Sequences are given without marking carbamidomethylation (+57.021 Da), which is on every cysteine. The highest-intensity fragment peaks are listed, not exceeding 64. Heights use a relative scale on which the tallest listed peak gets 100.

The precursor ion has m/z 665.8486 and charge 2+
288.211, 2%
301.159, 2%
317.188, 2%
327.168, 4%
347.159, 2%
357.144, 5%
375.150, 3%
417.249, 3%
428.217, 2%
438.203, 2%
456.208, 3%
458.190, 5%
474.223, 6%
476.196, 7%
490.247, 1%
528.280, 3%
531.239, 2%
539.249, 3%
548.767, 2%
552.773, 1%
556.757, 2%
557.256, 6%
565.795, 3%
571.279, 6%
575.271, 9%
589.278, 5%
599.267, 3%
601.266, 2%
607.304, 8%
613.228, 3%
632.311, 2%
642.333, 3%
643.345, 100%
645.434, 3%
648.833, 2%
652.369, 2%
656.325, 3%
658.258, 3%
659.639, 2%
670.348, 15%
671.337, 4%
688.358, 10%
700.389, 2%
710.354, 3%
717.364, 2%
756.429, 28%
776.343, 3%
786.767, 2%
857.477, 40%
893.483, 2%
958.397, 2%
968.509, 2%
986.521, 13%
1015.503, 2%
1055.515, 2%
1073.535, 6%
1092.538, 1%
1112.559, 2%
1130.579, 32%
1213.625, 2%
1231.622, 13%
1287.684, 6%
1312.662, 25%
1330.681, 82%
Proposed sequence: VTGSETIPEELR 99%
Molecular formula: C56H95N15O22 | Precursor mass error: +3.8 ppm | Matched intensity: 58% | Backbone bonds with an ion: 7 of 11 | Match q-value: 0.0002 | Measured neutral mass: 1329.683 Da | Residues the ladder does not order: G3-S4, P8-E9, E10-R12
Explained peaks:
327.168	b4-H2O
417.249	y3
456.208	b5-H2O
474.223	b5
528.280	y4-H2O
557.256	b6-H2O
565.795	y10^2+
575.271	b6
607.304	y11-H2O^2+
643.345	y5
670.348	b7-H2O
688.358	b7
756.429	y6
857.477	y7
968.509	y8-H2O
986.521	y8
1112.559	y10-H2O
1130.579	y10
1213.625	y11-H2O
1231.622	y11

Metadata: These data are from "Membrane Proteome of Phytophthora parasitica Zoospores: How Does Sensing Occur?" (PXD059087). The biological source of the sample is Phytophthora nicotianae. The sample: material: zoospore flagella membrane fraction; time: zoospore stage; medium: V8 liquid medium, then 2% water agar for 7 days, zoospores released in water; extract: membrane-enriched (Mem-PER), SDS-PAGE gel band in-gel tryptic digest. For digestion, trypsin was used. Mass spectrometer: timsTOF Pro.